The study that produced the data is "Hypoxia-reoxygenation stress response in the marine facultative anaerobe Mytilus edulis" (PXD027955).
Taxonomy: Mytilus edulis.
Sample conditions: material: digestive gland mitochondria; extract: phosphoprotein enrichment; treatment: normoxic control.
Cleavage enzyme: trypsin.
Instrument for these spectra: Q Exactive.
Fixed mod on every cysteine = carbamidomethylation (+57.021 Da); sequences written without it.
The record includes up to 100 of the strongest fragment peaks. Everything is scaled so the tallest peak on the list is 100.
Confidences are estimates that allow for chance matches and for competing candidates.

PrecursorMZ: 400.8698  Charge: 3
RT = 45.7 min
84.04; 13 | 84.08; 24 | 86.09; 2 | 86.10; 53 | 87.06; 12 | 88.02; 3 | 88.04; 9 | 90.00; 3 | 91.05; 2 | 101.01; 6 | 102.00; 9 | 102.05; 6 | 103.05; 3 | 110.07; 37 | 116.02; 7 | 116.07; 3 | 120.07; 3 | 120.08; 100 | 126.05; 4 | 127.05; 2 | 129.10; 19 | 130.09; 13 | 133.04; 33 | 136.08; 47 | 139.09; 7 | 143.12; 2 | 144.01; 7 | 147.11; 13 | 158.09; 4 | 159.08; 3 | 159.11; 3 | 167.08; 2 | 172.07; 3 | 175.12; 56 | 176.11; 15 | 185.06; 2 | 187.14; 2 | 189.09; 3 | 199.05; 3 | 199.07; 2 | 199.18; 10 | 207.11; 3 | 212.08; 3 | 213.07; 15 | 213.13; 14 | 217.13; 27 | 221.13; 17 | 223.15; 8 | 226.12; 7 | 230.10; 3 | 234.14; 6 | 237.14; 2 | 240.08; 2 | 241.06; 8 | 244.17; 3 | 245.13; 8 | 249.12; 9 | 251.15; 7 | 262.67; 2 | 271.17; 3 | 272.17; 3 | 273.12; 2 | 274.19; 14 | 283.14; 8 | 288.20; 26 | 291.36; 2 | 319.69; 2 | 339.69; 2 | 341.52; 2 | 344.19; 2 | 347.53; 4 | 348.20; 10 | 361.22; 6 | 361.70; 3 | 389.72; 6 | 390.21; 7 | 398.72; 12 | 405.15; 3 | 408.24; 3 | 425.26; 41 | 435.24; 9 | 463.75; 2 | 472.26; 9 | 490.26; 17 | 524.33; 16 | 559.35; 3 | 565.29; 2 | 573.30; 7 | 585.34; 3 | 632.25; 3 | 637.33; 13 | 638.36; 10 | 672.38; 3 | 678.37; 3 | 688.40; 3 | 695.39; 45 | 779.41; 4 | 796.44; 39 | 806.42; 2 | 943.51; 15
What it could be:
1) CPFTGNVHIR	0.99
Modified residues: only the fixed ones; Formula: C52H81N17O14S; Precursor mass error: +0.5 ppm; Intensity explained: 62%; Backbone bonds with an ion: 9 of 9; From protein: Small ribosomal subunit protein uS17 (MEDL_13170, A0A8S3QVD1); Taxon: Mytilus edulis; Residues the ladder does not order: none
Ions assigned: immonium F (120.08) | y1+ (175.12) | immonium L/I (86.10) | y6+ (695.39) | y3+ (425.26) | y7+ (796.44) | immonium H (110.07) | a1+ (133.04) | internal-PF-CO (217.13) | y2+ (288.20) | internal-FT-CO (221.13) | y4+ (524.33) | y8+ (943.51) | y3++ (213.13) | y7++ (398.72) | immonium N (87.06) | y6++ (348.20) | y8++ (472.26) | internal-FT (249.12) | internal-HI-CO (223.15) | internal-PF (245.13) | internal-HI (251.15) | y7-NH3++ (390.21) | y7-H2O++ (389.72) | y7-NH3+ (779.41) | y1-NH3+ (158.09) | y9+++ (347.53) | b3+ (405.15) | y6-NH3+ (678.37) | y2-NH3+ (271.17) | internal-TG (159.08) | internal-GN (172.07) | y3-NH3+ (408.24) | a2+ (230.10) | internal-TGN (273.12) | y8-NH3++ (463.75) | y5++ (319.69) | y4++ (262.67) | y6-NH3++ (339.69) | b2-H2O+ (240.08) | internal-VH (237.14)